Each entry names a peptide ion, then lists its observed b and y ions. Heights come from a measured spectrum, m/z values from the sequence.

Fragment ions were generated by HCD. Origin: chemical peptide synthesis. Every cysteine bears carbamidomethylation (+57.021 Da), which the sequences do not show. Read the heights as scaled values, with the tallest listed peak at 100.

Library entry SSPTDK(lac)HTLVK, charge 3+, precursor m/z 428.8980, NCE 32
147.113=43 "y1"
175.071=55 "b2"
230.660=1 "y4^2"
246.181=14 "y2"
299.190=4 "y5^2"
359.265=6 "y3"
373.172=1 "b4"
399.248=11 "y6^2"
456.761=6 "y7^2"
460.313=8 "y4"
488.199=1 "b5"
507.285=34 "y8^2"
555.811=100 "y9^2"
569.791=1 "b10^2"
597.372=8 "y5"
599.327=2 "y10^2"
797.488=6 "y6"
912.515=13 "y7"
1013.563=9 "y8"
1110.615=1 "y9"

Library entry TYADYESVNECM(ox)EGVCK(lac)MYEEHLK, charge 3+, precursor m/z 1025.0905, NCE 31
147.113=15 "y1"
260.197=11 "y2"
265.118=100 "b2"
336.155=29 "b3"
397.256=13 "y3"
451.182=28 "b4"
526.298=11 "y4"
575.284=3 "y8^2"
614.246=3 "b5"
655.341=19 "y5"
733.344=5 "y11^2"
743.288=4 "b6"
818.404=38 "y6"
830.320=5 "b7"
929.389=2 "b8"
949.445=21 "y7"
1043.432=2 "b9"
1062.913=5 "b17^2"
1072.941=3 "y16^2"
1149.561=8 "y8"
1230.513=1 "y19^2"
1369.558=27 "y21^2"
1405.077=3 "y22^2"
1464.079=6 "b23^2"
1465.681=4 "y11"

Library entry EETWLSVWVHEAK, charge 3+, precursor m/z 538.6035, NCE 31
147.113=22 "y1"
218.150=23 "y2"
242.629=1 "y4^2"
259.092=25 "b2"
292.164=3 "y5^2"
347.193=19 "y3"
360.140=4 "b3"
385.203=53 "y6^2"
434.737=28 "y7^2"
478.253=42 "y8^2"
484.251=65 "y4"
534.795=27 "y9^2"
546.219=2 "b4"
583.320=56 "y5"
627.835=6 "y10^2"
659.304=1 "b5"
678.359=1 "y11^2"
769.399=100 "y6"
868.468=24 "y7"
955.500=72 "y8"
1068.584=22 "y9"

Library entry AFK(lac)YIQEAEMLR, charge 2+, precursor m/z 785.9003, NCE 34
175.119=22 "y1"
219.113=9 "b2"
288.203=5 "y2"
419.229=55 "b3"
548.286=8 "y4"
582.292=6 "b4"
619.323=20 "y5"
748.366=23 "y6"
876.424=55 "y7"
952.477=1 "b7"
989.508=74 "y8"
1152.557=100 "b9"
1152.572=100 "y9"
1352.688=19 "y10"

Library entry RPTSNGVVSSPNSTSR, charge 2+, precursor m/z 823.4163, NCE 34
175.119=61 "y1"
254.161=17 "b2"
262.151=26 "y2"
613.305=65 "b6"
661.326=28 "y6"
811.442=50 "b8"
985.506=66 "b10"
1090.549=24 "y11"
1196.602=25 "b12"
1283.634=20 "b13"
1291.624=23 "y13"
1392.671=24 "y14"
1471.714=29 "b15"
1489.724=100 "y15"

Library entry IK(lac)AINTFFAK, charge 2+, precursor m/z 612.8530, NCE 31
147.113=19 "y1"
218.150=13 "y2"
314.207=44 "b2"
365.218=19 "y3"
385.245=29 "b3"
498.329=3 "b4"
504.282=1 "b8^2"
512.287=12 "y4"
556.311=16 "y9^2"
612.372=60 "b5"
713.419=2 "b6"
727.377=21 "y6"
840.461=29 "y7"
860.488=14 "b7"
911.499=100 "y8"
1007.556=1 "b8"
1111.615=21 "y9"

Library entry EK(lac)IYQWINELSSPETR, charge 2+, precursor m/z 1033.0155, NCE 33
175.119=75 "y1"
276.167=31 "y2"
330.166=100 "b2"
443.250=39 "b3"
502.262=30 "y4"
589.294=19 "y5"
676.326=22 "y6"
730.362=19 "y12^2"
789.410=22 "y7"
918.453=15 "y8"
920.451=16 "b6"
1032.496=89 "y9"
1145.580=60 "y10"
1331.659=67 "y11"
1459.718=32 "y12"
1622.781=43 "y13"
1735.865=16 "y14"

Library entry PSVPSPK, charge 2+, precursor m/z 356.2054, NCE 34
147.113=13 "y1"
185.092=9 "b2"
214.629=5 "y4^2"
244.166=100 "y2"
264.163=1 "y5^2"
284.160=4 "b3"
331.198=24 "y3"
381.213=1 "b4"
428.250=38 "y4"
527.319=32 "y5"